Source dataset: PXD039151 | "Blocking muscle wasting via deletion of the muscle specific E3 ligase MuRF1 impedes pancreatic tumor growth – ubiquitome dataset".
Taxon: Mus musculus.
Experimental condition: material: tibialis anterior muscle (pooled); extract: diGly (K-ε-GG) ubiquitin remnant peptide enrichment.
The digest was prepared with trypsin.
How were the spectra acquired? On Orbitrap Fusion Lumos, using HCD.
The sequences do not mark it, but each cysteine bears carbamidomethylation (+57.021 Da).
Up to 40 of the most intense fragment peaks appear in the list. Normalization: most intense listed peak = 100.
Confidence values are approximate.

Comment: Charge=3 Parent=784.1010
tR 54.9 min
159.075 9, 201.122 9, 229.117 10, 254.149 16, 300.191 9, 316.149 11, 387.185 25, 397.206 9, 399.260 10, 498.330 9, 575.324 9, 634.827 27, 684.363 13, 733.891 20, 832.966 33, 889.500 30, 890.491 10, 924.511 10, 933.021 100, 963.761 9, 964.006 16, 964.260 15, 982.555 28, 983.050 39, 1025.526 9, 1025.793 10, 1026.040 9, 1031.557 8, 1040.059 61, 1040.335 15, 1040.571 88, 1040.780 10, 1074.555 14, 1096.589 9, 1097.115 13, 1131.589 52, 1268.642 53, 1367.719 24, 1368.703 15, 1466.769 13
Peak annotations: 933.021 is y19^2+; 1040.059 is y21^2+; 1268.642 is y13; 1131.589 is y12; 983.050 is y20^2+ isotope; 832.966 is y17^2+; 889.500 is y8; 982.555 is y20^2+; 634.827 is y13^2+; 387.185 is b4; 1367.719 is y14; 733.891 is y15^2+; 254.149 is b3-H2O; 1074.555 is y11; 684.363 is y14^2+; 1466.769 is y15; 316.149 is int SID; 924.511 is y19-NH3^2+; 229.117 is int ID; 399.260 is int VSLV; 300.191 is int VSL; 575.324 is y5; 1096.589 is y22^2+; 159.075 is b2; 201.122 is int SI; 1031.557 is y21-NH3^2+
Hits:
1. ASIDVSLVVVVHGGGASNISANRK, firm
Modified residues: none; Monoisotopic mass: 2349.2765 Da; Error: +2.0 ppm; Cleavages seen: 12 of 23; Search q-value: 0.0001